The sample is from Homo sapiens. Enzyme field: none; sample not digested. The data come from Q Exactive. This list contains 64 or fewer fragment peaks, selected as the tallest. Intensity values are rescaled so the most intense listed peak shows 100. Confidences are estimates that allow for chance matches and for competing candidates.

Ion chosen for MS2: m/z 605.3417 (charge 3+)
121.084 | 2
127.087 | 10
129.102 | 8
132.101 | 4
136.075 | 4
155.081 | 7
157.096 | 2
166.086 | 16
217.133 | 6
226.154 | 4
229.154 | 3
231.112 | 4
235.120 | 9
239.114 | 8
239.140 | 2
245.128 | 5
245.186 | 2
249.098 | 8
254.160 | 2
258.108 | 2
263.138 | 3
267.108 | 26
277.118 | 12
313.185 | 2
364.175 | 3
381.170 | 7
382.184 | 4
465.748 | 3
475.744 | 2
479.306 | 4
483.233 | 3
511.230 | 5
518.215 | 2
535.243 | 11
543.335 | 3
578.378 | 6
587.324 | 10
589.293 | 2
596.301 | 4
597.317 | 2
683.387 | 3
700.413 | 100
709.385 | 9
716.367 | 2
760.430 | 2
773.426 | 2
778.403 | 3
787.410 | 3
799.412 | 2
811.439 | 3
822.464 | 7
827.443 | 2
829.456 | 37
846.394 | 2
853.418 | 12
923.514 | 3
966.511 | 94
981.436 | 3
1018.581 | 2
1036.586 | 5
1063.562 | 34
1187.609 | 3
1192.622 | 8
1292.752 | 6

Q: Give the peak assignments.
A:
166.086  y(1)
778.403  y(6)
155.081  b(2)
596.301  b(6)
709.385  b(7)
822.464  b(8)
923.514  b(9)
1036.586  b(10)
1292.752  b(12)
277.118  y(2)-H2O
773.426  y(13)-NH3^2
1018.581  b(10)-H2O
127.087  a(2)

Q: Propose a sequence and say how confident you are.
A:
* GPPSKEILTLKQVQEF, probability 99%